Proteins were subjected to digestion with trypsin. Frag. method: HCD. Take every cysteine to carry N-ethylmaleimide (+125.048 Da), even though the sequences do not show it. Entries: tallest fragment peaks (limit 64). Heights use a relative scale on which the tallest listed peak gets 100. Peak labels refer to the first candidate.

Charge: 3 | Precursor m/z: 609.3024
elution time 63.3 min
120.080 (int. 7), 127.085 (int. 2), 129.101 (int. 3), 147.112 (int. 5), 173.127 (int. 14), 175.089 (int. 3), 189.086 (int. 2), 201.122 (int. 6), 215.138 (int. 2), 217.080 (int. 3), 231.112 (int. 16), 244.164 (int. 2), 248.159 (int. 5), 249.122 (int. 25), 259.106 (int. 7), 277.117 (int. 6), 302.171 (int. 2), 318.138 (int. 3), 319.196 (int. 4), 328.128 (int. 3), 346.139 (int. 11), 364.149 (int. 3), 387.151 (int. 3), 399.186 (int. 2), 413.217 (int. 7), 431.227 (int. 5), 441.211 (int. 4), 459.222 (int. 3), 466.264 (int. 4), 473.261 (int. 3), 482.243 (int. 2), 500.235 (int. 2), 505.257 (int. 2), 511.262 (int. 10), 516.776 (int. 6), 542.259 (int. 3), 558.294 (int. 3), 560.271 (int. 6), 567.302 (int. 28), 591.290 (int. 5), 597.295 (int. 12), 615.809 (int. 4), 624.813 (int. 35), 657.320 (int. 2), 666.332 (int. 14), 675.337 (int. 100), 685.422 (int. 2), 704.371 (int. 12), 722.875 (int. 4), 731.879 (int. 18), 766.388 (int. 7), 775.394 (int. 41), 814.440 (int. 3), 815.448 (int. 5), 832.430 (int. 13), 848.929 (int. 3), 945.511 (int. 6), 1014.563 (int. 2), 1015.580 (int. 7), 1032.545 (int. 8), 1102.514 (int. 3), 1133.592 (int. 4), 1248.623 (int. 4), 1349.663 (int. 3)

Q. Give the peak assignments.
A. 120.080: F immonium, 129.101: y(1)-H2O, 147.112: y(1), 173.127: int. SL-CO, 189.086: int. TS, 201.122: int. SL, 215.138: int. LT, 217.080: int. TD, 248.159: y(2), 249.122: a(2), 259.106: b(2)-H2O, 277.117: b(2), 302.171: y(3)-NH3, 319.196: y(3), 346.139: b(3)-H2O, 364.149: b(3), 459.222: b(4)-H2O, 466.264: y(4), 473.261: y(8)++, 516.776: y(9)++, 558.294: y(10)-H2O++, 560.271: b(5)-H2O, 567.302: y(10)++, 615.809: y(11)-H2O++, 624.813: y(11)++, 666.332: y(12)-H2O++, 675.337: y(12)++, 704.371: y(6), 722.875: y(13)-H2O++, 731.879: y(13)++, 766.388: y(14)-H2O++, 775.394: y(14)++, 832.430: y(7), 848.929: y(15)++, 945.511: y(8), 1032.545: y(9), 1133.592: y(10), 1248.623: y(11), 1349.663: y(12)

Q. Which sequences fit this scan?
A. EFSLTDTSIQHTFATK, near certain, 99%

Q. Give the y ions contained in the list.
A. y1, y2, y3, y4, y6, y7, y8, y9, y10, y11, y12, y13, y14 and y15.

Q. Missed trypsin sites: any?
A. No missed sites.